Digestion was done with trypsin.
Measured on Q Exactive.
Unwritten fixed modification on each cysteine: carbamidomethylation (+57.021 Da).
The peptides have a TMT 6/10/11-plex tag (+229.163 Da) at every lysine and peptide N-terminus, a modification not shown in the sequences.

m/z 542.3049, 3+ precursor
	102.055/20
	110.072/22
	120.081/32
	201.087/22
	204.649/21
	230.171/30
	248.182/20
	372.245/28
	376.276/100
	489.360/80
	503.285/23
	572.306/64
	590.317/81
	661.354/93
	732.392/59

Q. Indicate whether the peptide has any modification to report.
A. None.

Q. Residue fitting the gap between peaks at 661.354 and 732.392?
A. With a residue mass of 71.037, alanine (A) matches the gap of 71.038.

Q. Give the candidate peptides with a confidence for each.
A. AAMSAAEQFIK - high

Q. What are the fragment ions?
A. y1 +K 376.276; y2 +I 489.360; b2 +AA 372.245; b3 +M 503.285; b4 +S 590.317; b5 +A 661.354; b6 +A 732.392; b4-H2O 572.306; AE internal 201.087; Imm-E 102.055; Imm-F 120.081; whole tag 230.171